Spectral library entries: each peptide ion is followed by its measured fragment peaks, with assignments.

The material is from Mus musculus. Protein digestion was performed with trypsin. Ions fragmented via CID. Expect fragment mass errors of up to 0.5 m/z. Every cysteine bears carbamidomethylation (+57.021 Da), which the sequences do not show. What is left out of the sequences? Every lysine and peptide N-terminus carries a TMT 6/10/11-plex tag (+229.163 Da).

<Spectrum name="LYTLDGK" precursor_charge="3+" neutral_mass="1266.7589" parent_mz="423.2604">
<moz>217.28 229.10 230.12 257.01 265.70 274.73 275.91 304.29 322.33 330.07 331.25 343.15 346.83 351.87 356.04 360.81 361.81 366.23 376.18 377.13 386.80 399.97 402.80 404.31 405.79 408.36 409.32 411.41 414.38 415.32 417.31 418.43 432.57 433.21 434.17 435.01 446.87 506.17 507.14 530.17 531.13 532.07 548.12 549.08 550.00 589.08 590.15 606.40 607.18 608.31 720.18 721.36 835.21</moz>
<relInt>4.8 10.9 2.1 1.8 11.1 95.2 1.1 1.9 12.9 9.7 11.6 1.2 8.1 59.9 1.1 100.0 2.0 1.0 9.6 1.9 1.1 1.2 2.1 1.2 3.7 1.1 21.2 30.4 5.0 3.3 94.4 2.7 3.6 40.0 9.8 1.1 13.3 12.3 3.4 19.6 7.9 1.3 46.7 13.7 2.2 4.2 1.5 1.1 32.9 14.6 33.3 20.3 1.5</relInt>
<assignment>"y2^2" "" "" "" "" "y3^2" "" "" "y4-18^2" "" "y4^2" "" "" "b4-18^2" "" "b4^2" "" "" "y1" "y1 M+1" "" "" "" "" "" "" "b5-18^2" "" "" "" "parent-18^3" "" "" "y2" "y2 M+1" "" "b6^2" "b2" "b2 M+1" "y3-18" "" "" "y3" "y3 M+1" "" "b3-18" "b3-18 M+1" "" "b3" "b3 M+1" "b4" "b4 M+1" ""</assignment>
</Spectrum>
Confidence: 99%